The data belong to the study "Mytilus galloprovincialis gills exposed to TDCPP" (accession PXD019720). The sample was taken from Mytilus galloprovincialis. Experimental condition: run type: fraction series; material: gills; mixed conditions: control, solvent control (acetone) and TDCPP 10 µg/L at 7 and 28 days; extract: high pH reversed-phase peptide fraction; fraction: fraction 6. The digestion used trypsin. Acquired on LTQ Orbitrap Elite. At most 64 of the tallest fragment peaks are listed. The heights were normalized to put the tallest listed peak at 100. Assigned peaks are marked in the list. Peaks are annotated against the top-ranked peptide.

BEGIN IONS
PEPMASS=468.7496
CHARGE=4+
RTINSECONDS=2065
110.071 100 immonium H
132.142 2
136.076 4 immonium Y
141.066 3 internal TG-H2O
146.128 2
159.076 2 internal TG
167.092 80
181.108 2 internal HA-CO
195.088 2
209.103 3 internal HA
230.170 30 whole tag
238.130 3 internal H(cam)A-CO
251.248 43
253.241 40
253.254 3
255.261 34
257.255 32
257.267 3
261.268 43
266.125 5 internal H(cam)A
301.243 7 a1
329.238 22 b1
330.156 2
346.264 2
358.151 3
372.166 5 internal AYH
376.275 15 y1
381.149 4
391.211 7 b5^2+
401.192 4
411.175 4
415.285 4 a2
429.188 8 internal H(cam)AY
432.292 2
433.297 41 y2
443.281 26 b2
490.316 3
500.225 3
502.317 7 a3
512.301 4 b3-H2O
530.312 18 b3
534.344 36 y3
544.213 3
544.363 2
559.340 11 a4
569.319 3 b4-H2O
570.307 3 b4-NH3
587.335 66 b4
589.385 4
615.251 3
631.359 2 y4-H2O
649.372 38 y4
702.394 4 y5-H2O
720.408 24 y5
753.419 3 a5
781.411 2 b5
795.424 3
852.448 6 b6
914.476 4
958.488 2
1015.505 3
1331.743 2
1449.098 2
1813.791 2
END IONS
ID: (tmt)-VNSGH(cam)AYHADTGK(tmt) 75%
Measured neutral mass: 1870.969 Da